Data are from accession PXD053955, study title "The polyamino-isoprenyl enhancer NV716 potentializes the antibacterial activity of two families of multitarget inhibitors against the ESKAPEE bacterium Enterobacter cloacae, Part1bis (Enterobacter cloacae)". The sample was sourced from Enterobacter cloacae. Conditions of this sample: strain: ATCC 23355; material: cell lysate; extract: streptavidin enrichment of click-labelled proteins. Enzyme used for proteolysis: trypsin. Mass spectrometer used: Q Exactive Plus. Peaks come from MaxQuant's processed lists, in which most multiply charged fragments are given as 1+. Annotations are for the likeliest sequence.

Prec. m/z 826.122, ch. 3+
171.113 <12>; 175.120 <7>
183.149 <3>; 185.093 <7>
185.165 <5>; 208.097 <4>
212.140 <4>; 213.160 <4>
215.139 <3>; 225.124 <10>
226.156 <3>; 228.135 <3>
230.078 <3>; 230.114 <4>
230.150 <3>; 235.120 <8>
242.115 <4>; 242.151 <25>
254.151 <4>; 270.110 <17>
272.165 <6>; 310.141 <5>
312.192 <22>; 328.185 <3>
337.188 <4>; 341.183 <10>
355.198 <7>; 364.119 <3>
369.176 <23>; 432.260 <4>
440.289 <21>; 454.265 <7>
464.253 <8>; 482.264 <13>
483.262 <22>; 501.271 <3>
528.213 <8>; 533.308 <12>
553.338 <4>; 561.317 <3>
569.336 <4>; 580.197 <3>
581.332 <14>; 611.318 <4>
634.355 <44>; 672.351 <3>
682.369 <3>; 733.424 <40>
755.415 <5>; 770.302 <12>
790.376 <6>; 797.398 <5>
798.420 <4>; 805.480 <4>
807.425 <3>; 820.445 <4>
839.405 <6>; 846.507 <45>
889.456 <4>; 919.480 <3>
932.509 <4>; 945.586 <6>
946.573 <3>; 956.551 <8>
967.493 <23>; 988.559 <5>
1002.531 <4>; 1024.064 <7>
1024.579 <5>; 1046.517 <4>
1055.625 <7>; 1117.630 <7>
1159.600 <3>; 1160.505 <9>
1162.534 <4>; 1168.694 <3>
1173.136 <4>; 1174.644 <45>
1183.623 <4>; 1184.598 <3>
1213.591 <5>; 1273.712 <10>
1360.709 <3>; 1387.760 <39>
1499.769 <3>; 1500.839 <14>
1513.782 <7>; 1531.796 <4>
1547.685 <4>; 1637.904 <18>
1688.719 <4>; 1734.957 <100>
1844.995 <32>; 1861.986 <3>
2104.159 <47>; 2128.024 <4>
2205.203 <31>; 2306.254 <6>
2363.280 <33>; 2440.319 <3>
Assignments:
171.11	b2
175.12	y1
185.17	internal-VL-CO
213.16	internal-VL
228.14	internal-IN
230.08	internal-GD[Carbamidomethyl]
230.11	internal-TGA
235.12	internal-PH
242.15	internal-IQ
254.15	b3-H2O
272.17	b3
355.20	b4-H2O
432.26	y4
483.26	b6-H2O
501.27	b6
533.31	y5
561.32	internal-PHINV
634.36	y6
733.42	y7
807.43	b16-NH3²⁺
820.45	precursor-NH3³⁺
846.51	y8
945.59	y9
988.56	y18²⁺
1024.06	y19²⁺
1117.63	y10
1173.14	y23-H2O²⁺
1174.64	y11
1273.71	y12
1387.76	y13
1500.84	y14
1513.78	b15-H2O
1531.80	b15
1637.90	y15
1734.96	y16
1845.00	y17-H2O
2104.16	y20
2205.20	y21
2306.25	y22
2363.28	y23
Proposed peptide: IGTTGAIQPHINVGD[Carbamidomethyl]VLVTTASVR
How sure: very likely
Other possibilities: none found
Modified residues: carbamidomethylation on D15
Cleavages seen: 20 of 23
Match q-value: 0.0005
Observed mass: 2475.344 Da
Residues whose order the peaks leave open: I7-Q8, A21-V23